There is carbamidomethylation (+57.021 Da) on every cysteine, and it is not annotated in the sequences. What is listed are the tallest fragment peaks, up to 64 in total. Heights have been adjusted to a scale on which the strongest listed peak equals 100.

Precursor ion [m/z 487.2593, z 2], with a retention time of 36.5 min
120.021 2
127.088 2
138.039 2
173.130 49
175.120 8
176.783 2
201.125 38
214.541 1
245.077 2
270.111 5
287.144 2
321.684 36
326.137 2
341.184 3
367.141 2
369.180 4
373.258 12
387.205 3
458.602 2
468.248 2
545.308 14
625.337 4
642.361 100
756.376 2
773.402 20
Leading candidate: SLMPGDVVR (99%)
Modifications: none
Molecular formula: C41H72N12O13S
Calculated mass: 972.5063 Da
Mass error: -2.3 ppm
Explained intensity: 93%
Backbone bonds with an ion: 5 of 8
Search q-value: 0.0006
Source protein: (E3-independent) E2 ubiquitin-conjugating enzyme (LOC113508721, A0A7E5X590)
Position in protein: 82-90
Residues the ladder does not order: S1-L2, G5-D6
Fragment ions:
120.021 2 ?
127.088 2 ?
138.039 2 ?
173.130 49 a2
175.120 8 y1
176.783 2 ?
201.125 38 b2
214.541 1 ?
245.077 2 ?
270.111 5 internal-PGD
287.144 2 ?
321.684 36 y6++
326.137 2 ?
341.184 3 ?
367.141 2 ?
369.180 4 internal-PGDV
373.258 12 y3
387.205 3 y7++
458.602 2 ?
468.248 2 internal-PGDVV
545.308 14 y5
625.337 4 y6-NH3
642.361 100 y6
756.376 2 y7-NH3
773.402 20 y7

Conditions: Material from Trichoplusia ni was analysed. The sample: strain: High Five cells; material: purified recombinant human UBR4/KCMF1/CALM1 complex with copurified insect proteins; extract: HisTrap affinity and size-exclusion purification. Digestion was done with trypsin. MS/MS on Orbitrap Exploris 480, fragmentation by HCD.